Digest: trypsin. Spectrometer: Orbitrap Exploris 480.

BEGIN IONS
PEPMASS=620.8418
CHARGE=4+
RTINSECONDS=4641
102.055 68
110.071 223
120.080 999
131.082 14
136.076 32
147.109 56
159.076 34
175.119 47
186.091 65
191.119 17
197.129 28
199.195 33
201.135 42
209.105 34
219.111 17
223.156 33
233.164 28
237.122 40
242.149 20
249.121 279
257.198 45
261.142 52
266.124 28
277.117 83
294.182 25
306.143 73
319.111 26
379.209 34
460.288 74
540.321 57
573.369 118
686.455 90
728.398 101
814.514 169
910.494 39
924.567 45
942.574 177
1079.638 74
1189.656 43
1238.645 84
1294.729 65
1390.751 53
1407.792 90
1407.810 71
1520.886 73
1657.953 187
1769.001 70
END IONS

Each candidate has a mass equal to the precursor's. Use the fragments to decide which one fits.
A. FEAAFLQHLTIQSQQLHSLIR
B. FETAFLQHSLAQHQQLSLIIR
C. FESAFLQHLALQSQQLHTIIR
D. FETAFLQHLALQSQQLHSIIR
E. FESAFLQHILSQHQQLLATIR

Answer: E, FESAFLQHILSQHQQLLATIR. Looking at matched b and y ions, we get 2 for A, 2 for B, 6 for C, 2 for D and 13 for E.

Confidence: very high, 99%
Interpreted peaks:
m/z 102.055: imm(E)
m/z 110.071: imm(H)
m/z 120.080: imm(F)
m/z 131.082: internal SA-28
m/z 159.076: internal SA
m/z 175.119: y1
m/z 191.119: internal AF-28
m/z 219.111: internal AF
m/z 242.149: internal LQ
m/z 249.121: a2
m/z 266.124: internal QH
m/z 277.117: b2
m/z 306.143: internal SAF
m/z 379.209: internal LQH
m/z 460.288: y4
m/z 540.321: y9(2+)
m/z 573.369: y5
m/z 686.455: y6
m/z 814.514: y7
m/z 924.567: y8-18
m/z 942.574: y8
m/z 1079.638: y9
m/z 1294.729: y11
m/z 1407.810: y12
m/z 1520.886: y13
m/z 1657.953: y14